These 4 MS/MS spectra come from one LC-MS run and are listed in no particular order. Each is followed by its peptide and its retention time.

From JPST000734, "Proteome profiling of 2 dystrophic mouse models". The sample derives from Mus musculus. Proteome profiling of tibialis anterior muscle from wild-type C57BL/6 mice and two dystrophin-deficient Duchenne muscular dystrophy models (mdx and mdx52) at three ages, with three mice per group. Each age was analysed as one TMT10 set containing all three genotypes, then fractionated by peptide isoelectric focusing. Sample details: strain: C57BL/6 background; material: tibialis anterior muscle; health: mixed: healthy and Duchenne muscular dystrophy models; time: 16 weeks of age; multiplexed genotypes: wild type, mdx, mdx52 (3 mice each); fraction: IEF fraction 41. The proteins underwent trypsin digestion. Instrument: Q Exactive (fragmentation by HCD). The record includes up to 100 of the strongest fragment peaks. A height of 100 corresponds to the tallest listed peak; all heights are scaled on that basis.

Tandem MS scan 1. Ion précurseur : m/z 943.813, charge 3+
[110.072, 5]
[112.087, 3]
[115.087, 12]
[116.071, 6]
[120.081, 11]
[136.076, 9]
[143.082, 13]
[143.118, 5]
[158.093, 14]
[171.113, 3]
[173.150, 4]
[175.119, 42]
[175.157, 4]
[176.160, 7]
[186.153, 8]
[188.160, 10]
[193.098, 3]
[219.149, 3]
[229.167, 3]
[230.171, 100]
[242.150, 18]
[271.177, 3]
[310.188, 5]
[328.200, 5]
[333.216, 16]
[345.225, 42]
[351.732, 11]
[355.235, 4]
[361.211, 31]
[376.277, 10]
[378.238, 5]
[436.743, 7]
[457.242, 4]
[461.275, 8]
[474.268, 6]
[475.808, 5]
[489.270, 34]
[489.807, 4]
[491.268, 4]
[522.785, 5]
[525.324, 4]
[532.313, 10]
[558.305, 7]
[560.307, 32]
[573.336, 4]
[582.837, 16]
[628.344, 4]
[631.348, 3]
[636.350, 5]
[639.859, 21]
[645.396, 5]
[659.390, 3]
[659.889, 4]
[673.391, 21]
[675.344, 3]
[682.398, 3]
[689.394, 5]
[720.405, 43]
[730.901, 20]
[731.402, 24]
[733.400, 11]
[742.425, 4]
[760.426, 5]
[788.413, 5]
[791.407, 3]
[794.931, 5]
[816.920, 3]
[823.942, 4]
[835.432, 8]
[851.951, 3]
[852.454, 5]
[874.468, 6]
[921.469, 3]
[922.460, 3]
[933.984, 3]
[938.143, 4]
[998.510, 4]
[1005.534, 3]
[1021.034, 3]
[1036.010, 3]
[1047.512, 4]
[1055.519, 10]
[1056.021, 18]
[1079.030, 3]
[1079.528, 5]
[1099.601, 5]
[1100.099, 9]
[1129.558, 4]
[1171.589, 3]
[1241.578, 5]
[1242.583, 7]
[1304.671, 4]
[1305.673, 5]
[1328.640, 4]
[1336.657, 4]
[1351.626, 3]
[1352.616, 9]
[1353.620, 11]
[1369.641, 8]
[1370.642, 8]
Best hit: [TMT6plex]-MQAISNNK[TMT6plex]DQGGYEDFVEGLR
Confidence: 0.99
Explained peaks: 175.119 [y1], 345.225 [y3], 474.268 [y4], 573.336 [y5], 720.405 [y6], 835.432 [y7], 1241.578 [y11], 1369.641 [y12], 921.469 [y14++], 1079.030 [y17++], 361.211 [b1], 489.270 [b2], 560.307 [b3], 673.391 [b4], 760.426 [b5], 874.468 [b6], 730.901 [b9++], 794.931 [b10++], 851.951 [b12++], 1055.519 [b15++], 158.093 [y1-NH3], 271.177 [y2-NH3], 328.200 [y3-NH3], 457.242 [y4-NH3], 1351.626 [y12-H2O], 1352.616 [y12-NH3], 333.216 [a1], 461.275 [a2], 532.313 [a3], 645.396 [a4], 938.143 [precursor-NH3+++], 143.118 [internal-GL-CO], 171.113 [internal-GL], 112.087 [Imm-R-NH3], 120.081 [Imm-F], 136.076 [Imm-Y], 230.171 [whole tag], 731.402 [b9++ 13C], 1056.021 [b15++ 13C], 1079.528 [y17++ 13C], 1242.583 [y11 13C], 1353.620 [y12-NH3 13C], 1370.642 [y12 13C]
Elution time: 49.3 minutes

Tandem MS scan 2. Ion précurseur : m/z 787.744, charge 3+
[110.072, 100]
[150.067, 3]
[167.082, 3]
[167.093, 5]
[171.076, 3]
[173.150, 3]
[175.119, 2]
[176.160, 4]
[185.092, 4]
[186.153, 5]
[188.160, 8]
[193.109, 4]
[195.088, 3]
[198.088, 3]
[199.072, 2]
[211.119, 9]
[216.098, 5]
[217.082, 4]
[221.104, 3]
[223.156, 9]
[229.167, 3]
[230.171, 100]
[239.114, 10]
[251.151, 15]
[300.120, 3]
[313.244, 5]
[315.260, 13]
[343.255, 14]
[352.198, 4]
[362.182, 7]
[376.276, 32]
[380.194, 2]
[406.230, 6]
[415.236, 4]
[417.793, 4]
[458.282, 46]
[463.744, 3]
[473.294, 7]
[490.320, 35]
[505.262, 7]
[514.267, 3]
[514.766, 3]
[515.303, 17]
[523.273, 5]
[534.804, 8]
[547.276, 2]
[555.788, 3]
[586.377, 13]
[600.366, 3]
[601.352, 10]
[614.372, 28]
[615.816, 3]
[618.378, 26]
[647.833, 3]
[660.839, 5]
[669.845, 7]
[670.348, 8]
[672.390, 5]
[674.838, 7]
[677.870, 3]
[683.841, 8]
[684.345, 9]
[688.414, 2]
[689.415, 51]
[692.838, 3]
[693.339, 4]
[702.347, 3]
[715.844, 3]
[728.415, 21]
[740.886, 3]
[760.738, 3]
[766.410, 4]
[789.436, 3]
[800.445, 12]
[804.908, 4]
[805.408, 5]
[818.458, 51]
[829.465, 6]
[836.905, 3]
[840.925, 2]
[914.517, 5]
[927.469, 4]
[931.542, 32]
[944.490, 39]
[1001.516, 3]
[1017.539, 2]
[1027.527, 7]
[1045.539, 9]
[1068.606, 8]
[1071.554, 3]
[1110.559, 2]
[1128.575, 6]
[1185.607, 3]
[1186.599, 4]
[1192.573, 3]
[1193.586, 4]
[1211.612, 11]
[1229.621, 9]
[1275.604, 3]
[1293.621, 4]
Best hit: [TMT6plex]-IDGVNTDTM[Oxidation]THLEAQNK[TMT6plex]
Confidence: 0.99
Explained peaks: 376.276 [y1], 490.320 [y2], 618.378 [y3], 689.415 [y4], 818.458 [y5], 931.542 [y6], 1068.606 [y7], 534.804 [y7++], 343.255 [b1], 458.282 [b2], 515.303 [b3], 614.372 [b4], 728.415 [b5], 829.465 [b6], 944.490 [b7], 1045.539 [b8], 1192.573 [b9], 1293.621 [b10], 715.844 [b11++], 836.905 [b13++], 473.294 [y2-NH3], 600.366 [y3-H2O], 601.352 [y3-NH3], 672.390 [y4-NH3], 800.445 [y5-H2O], 914.517 [y6-NH3], 927.469 [b7-NH3], 1027.527 [b8-H2O], 1128.575 [b9-CH4SO], 1229.621 [b10-CH4SO], 1275.604 [b10-H2O], 315.260 [a1], 586.377 [a4], 1017.539 [a8], 766.410 [precursor-CH4SO+++], 198.088 [internal-NT-H2O], 199.072 [internal-TD-H2O], 211.119 [internal-TH-CO], 216.098 [internal-NT], 217.082 [internal-TD], 221.104 [internal-TH-H2O], 223.156 [internal-HL-CO], 239.114 [internal-TH], 251.151 [internal-HL], 352.198 [internal-THL], 362.182 [internal-HLE-H2O], 380.194 [internal-HLE], 110.072 [Imm-H], 230.171 [whole tag], 1193.586 [b9 13C]
Elution time: 35.2 minutes

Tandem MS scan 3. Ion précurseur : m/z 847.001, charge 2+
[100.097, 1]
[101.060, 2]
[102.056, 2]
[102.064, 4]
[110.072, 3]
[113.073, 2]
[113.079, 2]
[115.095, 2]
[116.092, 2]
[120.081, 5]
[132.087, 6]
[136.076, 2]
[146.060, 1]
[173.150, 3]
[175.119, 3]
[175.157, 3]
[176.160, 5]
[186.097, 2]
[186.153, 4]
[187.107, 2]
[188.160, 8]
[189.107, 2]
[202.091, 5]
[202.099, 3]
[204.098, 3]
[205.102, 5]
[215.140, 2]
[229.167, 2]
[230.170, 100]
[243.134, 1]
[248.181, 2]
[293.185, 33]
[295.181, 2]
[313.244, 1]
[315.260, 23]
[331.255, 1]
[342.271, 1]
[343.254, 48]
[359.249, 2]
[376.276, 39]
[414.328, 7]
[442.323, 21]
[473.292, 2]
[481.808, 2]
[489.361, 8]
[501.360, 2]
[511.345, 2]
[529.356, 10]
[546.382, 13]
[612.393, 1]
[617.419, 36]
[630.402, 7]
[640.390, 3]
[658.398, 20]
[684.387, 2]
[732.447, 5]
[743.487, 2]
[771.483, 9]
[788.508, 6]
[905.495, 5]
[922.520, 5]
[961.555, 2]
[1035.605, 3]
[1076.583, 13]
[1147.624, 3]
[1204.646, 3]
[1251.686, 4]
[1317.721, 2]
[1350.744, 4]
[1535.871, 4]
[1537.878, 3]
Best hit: [TMT6plex]-LVSELW[Trp->Kynurenin]DAGIK[TMT6plex]
Confidence: 0.90
Explained peaks: 376.276 [y1], 489.361 [y2], 546.382 [y3], 617.419 [y4], 732.447 [y5], 922.520 [y6], 1035.605 [y7], 1251.686 [y9], 1350.744 [y10], 343.254 [b1], 442.323 [b2], 529.356 [b3], 658.398 [b4], 771.483 [b5], 961.555 [b6], 1076.583 [b7], 1147.624 [b8], 1204.646 [b9], 1317.721 [b10], 359.249 [y1-NH3], 905.495 [y6-NH3], 511.345 [b3-H2O], 640.390 [b4-H2O], 315.260 [a1], 414.328 [a2], 501.360 [a3], 630.402 [a4], 743.487 [a5], 187.107 [internal-VS], 215.140 [internal-EL-CO], 243.134 [internal-EL], 102.056 [Imm-E], 230.170 [whole tag]
Elution time: 56.9 minutes

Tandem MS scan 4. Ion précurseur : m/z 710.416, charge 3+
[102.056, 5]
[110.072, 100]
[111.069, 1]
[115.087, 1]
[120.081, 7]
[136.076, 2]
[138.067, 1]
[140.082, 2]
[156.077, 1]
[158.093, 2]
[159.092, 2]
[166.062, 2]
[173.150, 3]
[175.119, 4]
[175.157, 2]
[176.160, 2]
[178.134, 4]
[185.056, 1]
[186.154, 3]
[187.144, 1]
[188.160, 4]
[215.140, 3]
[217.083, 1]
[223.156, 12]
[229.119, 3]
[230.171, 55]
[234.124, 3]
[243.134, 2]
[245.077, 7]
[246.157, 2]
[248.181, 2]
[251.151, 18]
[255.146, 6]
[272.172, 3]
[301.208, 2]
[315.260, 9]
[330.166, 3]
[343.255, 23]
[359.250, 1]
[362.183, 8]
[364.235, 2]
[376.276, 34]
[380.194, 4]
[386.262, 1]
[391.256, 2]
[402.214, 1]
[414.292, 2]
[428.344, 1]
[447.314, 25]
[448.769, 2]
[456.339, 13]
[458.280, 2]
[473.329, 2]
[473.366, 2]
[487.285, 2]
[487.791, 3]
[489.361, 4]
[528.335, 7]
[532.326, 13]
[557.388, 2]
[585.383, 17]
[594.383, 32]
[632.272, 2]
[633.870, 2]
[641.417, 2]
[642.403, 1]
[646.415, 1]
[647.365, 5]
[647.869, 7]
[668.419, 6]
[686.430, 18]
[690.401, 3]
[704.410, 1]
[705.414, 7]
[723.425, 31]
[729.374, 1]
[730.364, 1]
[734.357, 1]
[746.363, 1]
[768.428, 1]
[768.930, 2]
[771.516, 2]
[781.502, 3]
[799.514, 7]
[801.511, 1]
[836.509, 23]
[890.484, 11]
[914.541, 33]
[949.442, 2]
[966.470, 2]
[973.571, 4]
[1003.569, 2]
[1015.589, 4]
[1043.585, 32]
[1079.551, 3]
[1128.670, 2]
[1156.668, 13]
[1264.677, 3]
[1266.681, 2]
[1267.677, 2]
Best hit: [TMT6plex]-LLETIDQ[Deamidated]LHLEFAK[TMT6plex]
Confidence: 0.99
Explained peaks: 376.276 [y1], 447.314 [y2], 594.383 [y3], 723.425 [y4], 836.509 [y5], 973.571 [y6], 487.285 [y6++], 343.255 [b1], 456.339 [b2], 585.383 [b3], 686.430 [b4], 799.514 [b5], 914.541 [b6], 1043.585 [b7], 1156.668 [b8], 647.365 [b9++], 768.428 [b11++], 359.250 [y1-NH3], 705.414 [y4-H2O], 668.419 [b4-H2O], 781.502 [b5-H2O], 315.260 [a1], 428.344 [a2], 557.388 [a3], 771.516 [a5], 1015.589 [a7], 1128.670 [a8], 704.410 [precursor-H2O+++], 187.144 [internal-TI-CO], 215.140 [internal-TI], 217.083 [internal-DQ[Deamidated]-CO], 223.156 [internal-LH-CO], 229.119 [internal-ID], 243.134 [internal-LE], 245.077 [internal-DQ[Deamidated]], 251.151 [internal-LH], 330.166 [internal-TID], 364.235 [internal-LHL], 380.194 [internal-Q[Deamidated]LH], 102.056 [Imm-E], 110.072 [Imm-H], 120.081 [Imm-F], 230.171 [whole tag], 647.869 [b9++ 13C], 768.930 [b11++ 13C]
Elution time: 59.0 minutes